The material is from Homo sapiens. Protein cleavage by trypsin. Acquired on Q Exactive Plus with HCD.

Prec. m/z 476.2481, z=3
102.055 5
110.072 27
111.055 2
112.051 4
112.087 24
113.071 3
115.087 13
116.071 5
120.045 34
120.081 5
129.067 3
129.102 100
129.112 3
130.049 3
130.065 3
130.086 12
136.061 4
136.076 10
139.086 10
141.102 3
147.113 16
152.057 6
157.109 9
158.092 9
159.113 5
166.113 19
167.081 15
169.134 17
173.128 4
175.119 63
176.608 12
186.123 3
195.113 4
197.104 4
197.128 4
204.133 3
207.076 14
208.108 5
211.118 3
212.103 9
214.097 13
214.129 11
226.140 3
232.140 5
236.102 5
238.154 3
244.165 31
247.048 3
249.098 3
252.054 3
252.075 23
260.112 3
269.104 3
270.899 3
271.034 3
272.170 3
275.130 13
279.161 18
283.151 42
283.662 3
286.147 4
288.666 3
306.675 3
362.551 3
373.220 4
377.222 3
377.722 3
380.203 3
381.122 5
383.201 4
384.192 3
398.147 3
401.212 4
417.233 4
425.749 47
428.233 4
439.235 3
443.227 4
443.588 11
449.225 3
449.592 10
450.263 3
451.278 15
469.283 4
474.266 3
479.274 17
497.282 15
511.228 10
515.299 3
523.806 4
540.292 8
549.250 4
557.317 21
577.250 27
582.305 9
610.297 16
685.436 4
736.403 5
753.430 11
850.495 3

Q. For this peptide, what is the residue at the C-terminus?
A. R, arginine.

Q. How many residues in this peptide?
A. Residue count: 12.

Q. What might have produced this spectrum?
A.
#1 RGS(ph)PVPPVPERR (99%)

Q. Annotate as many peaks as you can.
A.
m/z 102.06: Imm-E
m/z 112.09: Imm-R-NH3
m/z 129.11: a1
m/z 157.11: y1-H2O
m/z 158.09: y1-NH3
m/z 166.11: y2 2+
m/z 175.12: y1
m/z 197.10: b2-NH3
m/z 214.13: b2
m/z 279.16: y4 2+
m/z 283.15: b3-H3PO4
m/z 288.67: b6-H3PO4 2+
m/z 377.22: y6 2+
m/z 380.20: b4-H3PO4
m/z 383.20: int(PER)
m/z 417.23: y7-NH3 2+
m/z 425.75: y7 2+
m/z 443.59: precursor-H3PO4 3+
m/z 479.27: b5-H3PO4
m/z 515.30: y9-NH3 2+
m/z 523.81: y9 2+
m/z 540.29: y4-NH3
m/z 549.25: a5
m/z 557.32: y4
m/z 577.25: b5
m/z 736.40: y6-NH3
m/z 753.43: y6
m/z 850.50: y7

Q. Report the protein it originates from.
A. Protein FAM83H (FAM83H, Q6ZRV2), residues 912 to 923.

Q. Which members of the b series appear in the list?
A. b2 and b5.

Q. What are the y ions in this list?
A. y1, y2, y4, y6, y7 and y9.